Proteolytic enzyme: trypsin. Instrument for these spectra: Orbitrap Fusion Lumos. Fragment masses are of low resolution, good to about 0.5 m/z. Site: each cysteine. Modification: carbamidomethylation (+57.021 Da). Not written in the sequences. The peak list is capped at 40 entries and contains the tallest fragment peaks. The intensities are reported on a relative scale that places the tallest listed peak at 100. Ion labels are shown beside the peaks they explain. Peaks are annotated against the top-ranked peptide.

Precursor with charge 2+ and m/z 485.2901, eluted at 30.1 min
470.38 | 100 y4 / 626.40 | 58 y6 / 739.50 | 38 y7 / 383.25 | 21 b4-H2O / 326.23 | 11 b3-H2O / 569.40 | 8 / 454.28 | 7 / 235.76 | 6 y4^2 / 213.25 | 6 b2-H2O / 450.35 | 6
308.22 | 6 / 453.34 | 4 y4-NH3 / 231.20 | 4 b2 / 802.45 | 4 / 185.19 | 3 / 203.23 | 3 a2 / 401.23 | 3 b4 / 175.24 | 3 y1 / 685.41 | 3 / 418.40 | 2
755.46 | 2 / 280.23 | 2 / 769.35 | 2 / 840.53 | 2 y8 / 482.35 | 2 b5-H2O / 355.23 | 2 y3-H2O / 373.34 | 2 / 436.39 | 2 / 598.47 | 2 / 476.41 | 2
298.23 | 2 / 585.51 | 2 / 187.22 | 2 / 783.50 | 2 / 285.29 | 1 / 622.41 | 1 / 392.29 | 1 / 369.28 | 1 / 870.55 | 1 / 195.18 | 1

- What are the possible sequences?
  ETLGVPVVR
ID confidence: almost certain
Other possibilities: none

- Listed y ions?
  y1, y4, y6, y7 and y8.